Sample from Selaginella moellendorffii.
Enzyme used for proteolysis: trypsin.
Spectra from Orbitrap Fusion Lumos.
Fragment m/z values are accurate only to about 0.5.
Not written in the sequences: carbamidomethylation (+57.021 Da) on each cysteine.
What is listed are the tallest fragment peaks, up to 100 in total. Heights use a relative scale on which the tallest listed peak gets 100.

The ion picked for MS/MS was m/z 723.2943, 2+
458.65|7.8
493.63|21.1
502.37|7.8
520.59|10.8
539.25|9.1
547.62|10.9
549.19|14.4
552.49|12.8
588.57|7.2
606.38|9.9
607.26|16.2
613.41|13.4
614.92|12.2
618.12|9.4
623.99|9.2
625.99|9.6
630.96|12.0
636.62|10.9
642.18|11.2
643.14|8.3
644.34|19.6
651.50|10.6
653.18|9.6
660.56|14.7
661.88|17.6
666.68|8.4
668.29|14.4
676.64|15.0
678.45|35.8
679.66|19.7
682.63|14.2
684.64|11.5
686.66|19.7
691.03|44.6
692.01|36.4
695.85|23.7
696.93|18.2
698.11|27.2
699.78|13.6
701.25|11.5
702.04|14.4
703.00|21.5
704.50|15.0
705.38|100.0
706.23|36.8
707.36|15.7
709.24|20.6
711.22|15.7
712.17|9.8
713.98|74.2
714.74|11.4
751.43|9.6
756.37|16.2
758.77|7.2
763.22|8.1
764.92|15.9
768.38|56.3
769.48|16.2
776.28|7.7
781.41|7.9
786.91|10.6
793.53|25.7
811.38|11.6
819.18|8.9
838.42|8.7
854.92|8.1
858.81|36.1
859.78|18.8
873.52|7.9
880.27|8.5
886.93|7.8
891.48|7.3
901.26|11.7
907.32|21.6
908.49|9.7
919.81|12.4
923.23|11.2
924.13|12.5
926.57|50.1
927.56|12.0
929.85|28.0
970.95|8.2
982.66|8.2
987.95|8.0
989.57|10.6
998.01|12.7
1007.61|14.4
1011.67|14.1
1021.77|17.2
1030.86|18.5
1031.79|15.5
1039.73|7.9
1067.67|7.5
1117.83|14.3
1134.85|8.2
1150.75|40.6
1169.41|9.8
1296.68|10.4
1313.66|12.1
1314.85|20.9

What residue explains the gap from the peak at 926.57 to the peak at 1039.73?
Here the gap is 113.16, a match for leucine or isoleucine (L/I) with its residue mass of 113.08.

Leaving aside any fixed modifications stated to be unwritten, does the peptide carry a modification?
No modification to report.

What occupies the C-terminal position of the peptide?
N, that is, asparagine.

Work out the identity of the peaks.
539.25 (y4), 768.38 (y6), 926.57 (y8), 1039.73 (y9), 607.26 (b5), 678.45 (b6), 793.53 (b7), 1150.75 (b10), 1313.66 (b11), 502.37 (b4-H2O), 776.28 (b7-NH3), 1296.68 (b11-NH3), 713.98 (precursor-H2O²⁺), 769.48 (y6 13C), 927.56 (y8 13C)

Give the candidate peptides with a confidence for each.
{"EYNISADNNEYN": "very high"}

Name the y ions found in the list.
y4, y6, y8 and y9.

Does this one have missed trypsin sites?
There are none.

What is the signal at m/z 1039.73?
The peak at m/z 1039.73 is y9: the last 9 residues (ISADNNEYN), charge 1+.